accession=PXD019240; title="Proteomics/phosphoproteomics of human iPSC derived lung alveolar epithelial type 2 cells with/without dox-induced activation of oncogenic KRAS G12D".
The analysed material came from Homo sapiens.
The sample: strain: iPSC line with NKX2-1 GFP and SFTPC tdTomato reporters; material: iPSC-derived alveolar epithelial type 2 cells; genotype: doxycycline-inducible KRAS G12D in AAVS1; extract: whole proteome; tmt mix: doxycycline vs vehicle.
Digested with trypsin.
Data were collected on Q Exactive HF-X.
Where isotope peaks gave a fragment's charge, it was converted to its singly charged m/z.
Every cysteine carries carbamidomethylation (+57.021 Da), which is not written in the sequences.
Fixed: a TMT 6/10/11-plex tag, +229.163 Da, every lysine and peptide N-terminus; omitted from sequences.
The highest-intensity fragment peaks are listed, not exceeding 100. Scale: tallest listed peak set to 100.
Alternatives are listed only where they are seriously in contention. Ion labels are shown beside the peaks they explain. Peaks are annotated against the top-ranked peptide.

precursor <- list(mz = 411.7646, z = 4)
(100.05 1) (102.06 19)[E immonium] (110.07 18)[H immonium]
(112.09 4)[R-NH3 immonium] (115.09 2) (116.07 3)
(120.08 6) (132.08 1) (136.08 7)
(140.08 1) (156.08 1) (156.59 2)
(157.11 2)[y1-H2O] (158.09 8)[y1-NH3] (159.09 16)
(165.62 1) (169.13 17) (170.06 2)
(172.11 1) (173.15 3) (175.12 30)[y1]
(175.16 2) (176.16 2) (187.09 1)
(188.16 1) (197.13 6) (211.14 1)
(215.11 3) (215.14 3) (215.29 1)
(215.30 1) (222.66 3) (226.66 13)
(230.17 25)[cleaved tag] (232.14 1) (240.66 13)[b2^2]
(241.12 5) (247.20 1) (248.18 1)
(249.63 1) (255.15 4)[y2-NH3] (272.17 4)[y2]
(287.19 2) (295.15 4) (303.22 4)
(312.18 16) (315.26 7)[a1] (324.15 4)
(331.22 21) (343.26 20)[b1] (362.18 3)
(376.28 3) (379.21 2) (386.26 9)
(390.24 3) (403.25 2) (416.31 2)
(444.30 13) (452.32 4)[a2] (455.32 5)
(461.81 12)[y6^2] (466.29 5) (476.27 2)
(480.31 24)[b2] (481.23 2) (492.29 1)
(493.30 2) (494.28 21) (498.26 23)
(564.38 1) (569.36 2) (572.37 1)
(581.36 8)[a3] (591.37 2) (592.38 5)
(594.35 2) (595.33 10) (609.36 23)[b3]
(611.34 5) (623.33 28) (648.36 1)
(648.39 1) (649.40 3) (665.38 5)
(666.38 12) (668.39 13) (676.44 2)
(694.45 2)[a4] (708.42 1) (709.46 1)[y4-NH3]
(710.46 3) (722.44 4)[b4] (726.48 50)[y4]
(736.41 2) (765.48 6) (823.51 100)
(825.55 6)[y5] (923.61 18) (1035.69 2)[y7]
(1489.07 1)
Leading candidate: LHELPVPKPR (confidence 0.99)
Modifications: only the fixed ones
Theoretical neutral mass: 1643.0288 Da
Bond coverage: 8 of 9
Protein: MICAL-like protein 1 (MICALL1, Q8N3F8)
Protein positions: 344-353
Taxon: Homo sapiens
Precursor neutral mass: 1643.029 Da
Residues the ladder does not order: P7-K8